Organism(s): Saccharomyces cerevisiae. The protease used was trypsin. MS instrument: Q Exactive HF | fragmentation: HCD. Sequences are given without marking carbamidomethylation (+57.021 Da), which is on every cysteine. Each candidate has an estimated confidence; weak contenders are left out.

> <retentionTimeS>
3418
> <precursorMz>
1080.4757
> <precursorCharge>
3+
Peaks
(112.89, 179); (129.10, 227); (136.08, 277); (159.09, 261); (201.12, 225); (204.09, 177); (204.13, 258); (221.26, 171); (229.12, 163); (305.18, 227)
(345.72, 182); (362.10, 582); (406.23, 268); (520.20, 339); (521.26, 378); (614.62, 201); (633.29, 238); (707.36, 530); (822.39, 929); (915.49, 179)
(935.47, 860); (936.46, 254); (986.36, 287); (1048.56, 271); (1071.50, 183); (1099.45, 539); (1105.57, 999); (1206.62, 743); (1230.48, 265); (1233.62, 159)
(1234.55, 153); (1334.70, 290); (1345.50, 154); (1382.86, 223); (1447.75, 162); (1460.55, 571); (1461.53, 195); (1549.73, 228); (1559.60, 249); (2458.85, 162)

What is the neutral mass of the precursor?
3238.405 Da, i.e. (m/z − 1.00728) × 3.

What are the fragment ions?
204.13 -> y2; 305.18 -> y3; 406.23 -> y4; 521.26 -> y5; 707.36 -> y7; 822.39 -> y8; 935.47 -> y9; 1048.56 -> y10; 1105.57 -> y11; 1206.62 -> y12; 986.36 -> b9; 1099.45 -> b10; 1230.48 -> b11; 1345.50 -> b12; 1460.55 -> b13; 1559.60 -> b14; 129.10 -> a2; 201.12 -> internal DL-CO; 229.12 -> internal DL; 362.10 -> internal MDD

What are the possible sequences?
VGPEDDEDELMDDVMDDLTGLLDSVDTTGK (near certain, 99%)

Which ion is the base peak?
That peak, m/z 1105.57, is y11: the last 11 residues (GLLDSVDTTGK), charge 1+.

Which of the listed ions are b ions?
b9, b10, b11, b12, b13 and b14.